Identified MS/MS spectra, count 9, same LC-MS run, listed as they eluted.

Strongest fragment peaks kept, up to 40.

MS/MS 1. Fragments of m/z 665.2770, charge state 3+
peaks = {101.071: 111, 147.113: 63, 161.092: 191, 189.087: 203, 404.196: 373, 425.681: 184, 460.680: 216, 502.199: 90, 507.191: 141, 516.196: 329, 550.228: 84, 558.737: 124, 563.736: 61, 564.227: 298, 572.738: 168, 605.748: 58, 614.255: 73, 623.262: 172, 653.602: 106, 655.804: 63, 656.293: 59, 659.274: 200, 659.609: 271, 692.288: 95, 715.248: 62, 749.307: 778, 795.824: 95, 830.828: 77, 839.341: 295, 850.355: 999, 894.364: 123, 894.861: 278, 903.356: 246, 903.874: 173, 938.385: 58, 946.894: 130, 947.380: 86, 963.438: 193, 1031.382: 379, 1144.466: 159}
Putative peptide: TSQSSHC(+57.02)DQLTGQC(+57.02)PC(+57.02)K
Confidence in the match: firm, 99%
Formula: C76H124N26O31S3
Monoisotopic mass: 1992.8088 Da
Measured neutral mass: 1992.809 Da
Explained peaks:
ion	m/z
y7	850.355
y6	749.307
b9	1031.382
y3	404.196
b9^2	516.196
y4	564.227
y14^2	839.341
y15-NH3^2	894.861
precursor-H2O^3 13C	659.609
b2	189.087
precursor-H2O^3	659.274
y8	963.438
a2	161.092
y7^2	425.681
b11^2	623.262
b10^2	572.738
b10	1144.466
b9-H2O^2	507.191
y16^2	946.894
y15-H2O^2	894.364
immonium Q	101.071
b14^2	795.824
y5	692.288
y14-NH3^2	830.828
b11-H2O^2	614.255
y1	147.113
b10-H2O^2	563.736

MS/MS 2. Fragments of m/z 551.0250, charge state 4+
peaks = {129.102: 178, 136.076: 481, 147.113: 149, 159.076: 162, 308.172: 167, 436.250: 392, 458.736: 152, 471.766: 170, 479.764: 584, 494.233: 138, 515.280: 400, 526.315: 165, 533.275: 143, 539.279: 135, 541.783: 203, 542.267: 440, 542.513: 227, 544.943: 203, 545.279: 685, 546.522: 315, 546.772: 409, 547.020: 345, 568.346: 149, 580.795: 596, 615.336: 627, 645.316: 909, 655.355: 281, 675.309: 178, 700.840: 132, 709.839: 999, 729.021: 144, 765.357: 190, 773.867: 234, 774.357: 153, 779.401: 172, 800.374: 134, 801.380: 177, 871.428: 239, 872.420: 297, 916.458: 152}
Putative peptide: QRLQEQEEMLREQEAQR
Confidence in the match: good, 90%
Formula: C88H149N31O33S
Monoisotopic mass: 2200.0655 Da
Measured neutral mass: 2200.071 Da
Explained peaks:
ion	m/z
y11^2	709.839
y10^2	645.316
y9^2	580.795
precursor-NH3^4	546.772
y8^2	515.280
precursor-NH3^4 13C	547.020
precursor-H2O^4	546.522
b5	655.355
y12^2	773.867
y12-NH3^2	765.357
b4	526.315
y7	916.458
y7^2	458.736
y11-H2O^2	700.840

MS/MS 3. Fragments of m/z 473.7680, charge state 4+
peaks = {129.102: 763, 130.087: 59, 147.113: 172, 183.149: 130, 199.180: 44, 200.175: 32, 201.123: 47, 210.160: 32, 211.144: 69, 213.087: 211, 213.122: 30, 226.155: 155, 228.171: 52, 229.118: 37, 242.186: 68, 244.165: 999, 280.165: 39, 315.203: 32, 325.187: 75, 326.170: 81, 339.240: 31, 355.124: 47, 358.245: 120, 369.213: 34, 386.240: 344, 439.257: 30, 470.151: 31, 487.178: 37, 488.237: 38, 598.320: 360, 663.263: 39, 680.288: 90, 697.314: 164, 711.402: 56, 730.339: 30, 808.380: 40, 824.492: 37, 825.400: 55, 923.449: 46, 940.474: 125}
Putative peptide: KVSAPDILKPLNQEDPK
Confidence in the match: firm, 99%
Formula: C84H142N22O27
Monoisotopic mass: 1891.0415 Da
Measured neutral mass: 1891.043 Da
Explained peaks:
ion	m/z
y2	244.165
y1-H2O	129.102
b6	598.320
b4	386.240
internal PD	213.087
y1	147.113
internal PLNQED	697.314
y2-H2O	226.155
y8	940.474
a4	358.245
internal PDI	326.170
internal PLN	325.187
b2-NH3	211.144
internal LK	242.186
y1-NH3	130.087
b7	711.402
b2	228.171
internal DI-CO	201.123
y8-NH3	923.449
y4	488.237
internal DI	229.118
internal NQED	487.178
b8	824.492
b4-NH3	369.213
b2-H2O	210.160
b3	315.203
a2	200.175
internal LKP	339.240
internal PDIL	439.257
y6	730.339

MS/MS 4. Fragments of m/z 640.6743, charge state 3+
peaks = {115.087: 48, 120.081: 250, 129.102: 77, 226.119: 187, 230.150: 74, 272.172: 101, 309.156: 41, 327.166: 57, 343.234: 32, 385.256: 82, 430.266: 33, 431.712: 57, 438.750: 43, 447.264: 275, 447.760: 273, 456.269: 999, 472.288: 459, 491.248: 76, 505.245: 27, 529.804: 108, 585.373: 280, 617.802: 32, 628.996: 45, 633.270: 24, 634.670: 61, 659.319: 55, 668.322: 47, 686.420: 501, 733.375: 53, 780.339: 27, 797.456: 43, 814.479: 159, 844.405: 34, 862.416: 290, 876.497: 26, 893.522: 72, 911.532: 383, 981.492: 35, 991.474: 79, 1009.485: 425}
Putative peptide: TKLSSSEEFPQTLSLPR
Confidence in the match: firm, 99%
Formula: C84H138N22O29
Monoisotopic mass: 1919.0000 Da
Measured neutral mass: 1919.001 Da
Explained peaks:
ion	m/z
y8^2	456.269
y6	686.420
y4	472.288
b9	1009.485
y8	911.532
b8	862.416
y5	585.373
y8-H2O^2	447.264
y8-NH3^2	447.760
immonium F	120.081
internal PQ	226.119
y7	814.479
y9^2	529.804
y2	272.172
y3	385.256
b9-H2O	991.474
b2	230.150
y8-H2O	893.522
precursor-H2O^3	634.670
b8^2	431.712
internal PQT	327.166
b12-H2O^2	659.319
b7	733.375
b12^2	668.322
y7-NH3	797.456
internal PQT-H2O	309.156
a9	981.492
b8-H2O	844.405
b4	430.266
b3	343.234
b11^2	617.802
b9^2	505.245

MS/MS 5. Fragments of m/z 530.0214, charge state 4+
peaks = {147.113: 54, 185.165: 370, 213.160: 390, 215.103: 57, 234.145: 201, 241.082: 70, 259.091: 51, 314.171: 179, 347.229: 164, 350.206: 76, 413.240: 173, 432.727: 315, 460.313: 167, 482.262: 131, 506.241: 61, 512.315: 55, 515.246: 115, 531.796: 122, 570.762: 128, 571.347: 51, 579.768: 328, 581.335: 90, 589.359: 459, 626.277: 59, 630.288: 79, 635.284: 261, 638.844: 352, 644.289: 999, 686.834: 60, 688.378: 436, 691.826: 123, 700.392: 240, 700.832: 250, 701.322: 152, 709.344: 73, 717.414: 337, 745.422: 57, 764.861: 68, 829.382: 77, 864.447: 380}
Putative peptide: ERKDELEEEELQELLSK
Confidence in the match: firm, 99%
Formula: C89H149N23O36
Monoisotopic mass: 2116.0536 Da
Measured neutral mass: 2116.056 Da
Explained peaks:
ion	m/z
b10^2	644.289
y5	589.359
y6	717.414
b9^2	579.768
b10-H2O^2	635.284
b11^2	700.832
y6-NH3	700.392
y2	234.145
y4	460.313
y3	347.229
b9-H2O^2	570.762
b11-H2O^2	691.826
b8^2	515.246
b13^2	829.382
y6-H2O^2	350.206
internal EE-H2O	241.082
b12^2	764.861
b8-H2O^2	506.241
y1	147.113
y5-H2O	571.347
internal EE	259.091

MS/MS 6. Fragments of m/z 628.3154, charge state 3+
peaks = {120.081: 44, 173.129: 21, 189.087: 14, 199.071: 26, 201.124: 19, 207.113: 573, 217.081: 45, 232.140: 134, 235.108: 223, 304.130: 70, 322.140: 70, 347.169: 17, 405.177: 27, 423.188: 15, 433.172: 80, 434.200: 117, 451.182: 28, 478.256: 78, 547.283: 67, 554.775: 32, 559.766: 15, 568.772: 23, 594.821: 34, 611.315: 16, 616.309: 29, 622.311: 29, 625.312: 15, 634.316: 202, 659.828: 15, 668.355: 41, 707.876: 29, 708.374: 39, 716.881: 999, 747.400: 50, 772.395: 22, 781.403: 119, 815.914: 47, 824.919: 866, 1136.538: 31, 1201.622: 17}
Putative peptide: SFSEPFGRDLLSISDGR
Confidence in the match: firm, 99%
Formula: C82H127N23O28
Monoisotopic mass: 1881.9221 Da
Measured neutral mass: 1881.924 Da
Explained peaks:
ion	m/z
y13^2	716.881
y15^2	824.919
a2	207.113
b2	235.108
y6	634.316
y2	232.140
y14^2	781.403
y4	434.200
b4-H2O	433.172
b3-H2O	304.130
b3	322.140
y5	547.283
y7	747.400
y15-H2O^2	815.914
internal SE	217.081
immonium F	120.081
y12^2	668.355
y13-NH3^2	708.374
y11^2	594.821
b10	1136.538
y13-H2O^2	707.876
y6-H2O	616.309
precursor-H2O^3	622.311
b4	451.182
internal SE-H2O	199.071
b10^2	568.772
y14-H2O^2	772.395
internal LS-CO	173.129
internal LS	201.124
y3	347.169
b10-H2O^2	559.766
b11^2	625.312
a4	423.188
b12-H2O^2	659.828
internal SE-CO	189.087

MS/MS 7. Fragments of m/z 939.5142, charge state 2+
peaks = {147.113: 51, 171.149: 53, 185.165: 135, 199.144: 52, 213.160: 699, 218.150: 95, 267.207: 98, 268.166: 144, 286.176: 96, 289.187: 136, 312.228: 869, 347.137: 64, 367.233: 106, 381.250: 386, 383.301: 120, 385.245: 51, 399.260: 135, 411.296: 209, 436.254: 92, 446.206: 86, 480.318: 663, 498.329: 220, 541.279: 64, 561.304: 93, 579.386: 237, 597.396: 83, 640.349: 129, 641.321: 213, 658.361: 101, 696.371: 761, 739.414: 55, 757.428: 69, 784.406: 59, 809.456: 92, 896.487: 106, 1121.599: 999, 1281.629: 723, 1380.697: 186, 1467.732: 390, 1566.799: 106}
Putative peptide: VLVVSVC(+57.02)PQSLPYFAAK
Confidence in the match: firm, 99%
Formula: C88H140N20O23S
Monoisotopic mass: 1877.0121 Da
Measured neutral mass: 1877.014 Da
Explained peaks:
ion	m/z
y10	1121.599
b3	312.228
y6	696.371
y11	1281.629
b2	213.160
b5-H2O	480.318
y13	1467.732
b6-H2O	579.386
b5	498.329
y11^2	641.321
b4	411.296
y12	1380.697
internal VVS-H2O	268.166
y3	289.187
internal LVVS	399.260
a2	185.165
a4	383.301
y8	896.487
y14	1566.799
internal VVS	286.176
y2	218.150
y10^2	561.304
y4	436.254
y7	809.456
internal VSVC(+57.02)	446.206
b6	597.396
b7	757.428
internal SVC(+57.02)	347.137
b7-H2O	739.414
internal VV-CO	171.149
internal VV	199.144
y1	147.113
internal VVSV	385.245

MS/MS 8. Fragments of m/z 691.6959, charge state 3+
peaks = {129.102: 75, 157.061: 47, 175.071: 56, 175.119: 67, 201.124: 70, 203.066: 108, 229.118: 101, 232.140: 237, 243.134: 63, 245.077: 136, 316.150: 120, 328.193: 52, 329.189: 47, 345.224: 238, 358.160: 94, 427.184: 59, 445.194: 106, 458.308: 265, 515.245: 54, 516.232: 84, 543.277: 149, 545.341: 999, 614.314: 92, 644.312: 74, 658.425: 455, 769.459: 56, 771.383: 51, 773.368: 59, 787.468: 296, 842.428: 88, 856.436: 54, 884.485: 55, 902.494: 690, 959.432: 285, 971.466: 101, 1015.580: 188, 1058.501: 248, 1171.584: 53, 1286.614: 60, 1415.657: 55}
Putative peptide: SDLEAKEGEVLDELSLLGR
Confidence in the match: firm, 99%
Formula: C88H149N23O34
Monoisotopic mass: 2072.0637 Da
Measured neutral mass: 2072.066 Da
Explained peaks:
ion	m/z
y5	545.341
y8	902.494
y6	658.425
y7	787.468
b9	959.432
y4	458.308
b10	1058.501
y3	345.224
y2	232.140
y9	1015.580
internal DE	245.077
b3	316.150
b2	203.066
b4	445.194
internal DL	229.118
internal DLE	358.160
b5	516.232
internal LS	201.124
y1	175.119
internal LE	243.134
b12	1286.614
b4-H2O	427.184
b7	773.368
a2	175.071
y7-H2O	769.459
y8-H2O	884.485
b13	1415.657
b11	1171.584

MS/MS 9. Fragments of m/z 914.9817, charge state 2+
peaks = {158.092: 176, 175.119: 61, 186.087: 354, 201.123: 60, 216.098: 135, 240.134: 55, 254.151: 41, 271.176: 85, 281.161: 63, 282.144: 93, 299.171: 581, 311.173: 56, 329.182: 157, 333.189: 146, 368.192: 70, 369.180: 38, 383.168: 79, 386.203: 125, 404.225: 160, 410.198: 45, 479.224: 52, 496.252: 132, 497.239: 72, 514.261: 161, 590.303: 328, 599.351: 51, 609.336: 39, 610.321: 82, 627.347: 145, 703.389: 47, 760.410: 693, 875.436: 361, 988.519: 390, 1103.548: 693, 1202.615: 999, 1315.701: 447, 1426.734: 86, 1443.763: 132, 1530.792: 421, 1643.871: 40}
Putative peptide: NALSQIVDLDGIWAGTR
Confidence in the match: firm, 99%
Formula: C80H129N23O26
Monoisotopic mass: 1827.9479 Da
Measured neutral mass: 1827.949 Da
Explained peaks:
ion	m/z
y11	1202.615
y10	1103.548
y7	760.410
b3	299.171
y12	1315.701
y14	1530.792
y9	988.519
y8	875.436
b2	186.087
y5	590.303
a2	158.092
b5	514.261
y4	404.225
internal LSQ	329.182
y3	333.189
b6	627.347
internal SQ	216.098
y13	1443.763
b5-H2O	496.252
b4	386.203
b3-NH3	282.144
y13-NH3	1426.734
a3	271.176
b6-NH3	610.321
b5-NH3	497.239
b4-H2O	368.192
b3-H2O	281.161
y1	175.119
internal LS	201.123
internal LSQ-H2O	311.173
a6	599.351
y6	703.389
y15	1643.871
b6-H2O	609.336
b4-NH3	369.180

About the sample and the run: Conditions of this sample: run type: standard. The fragments were produced by HCD. Origin: chemical peptide synthesis.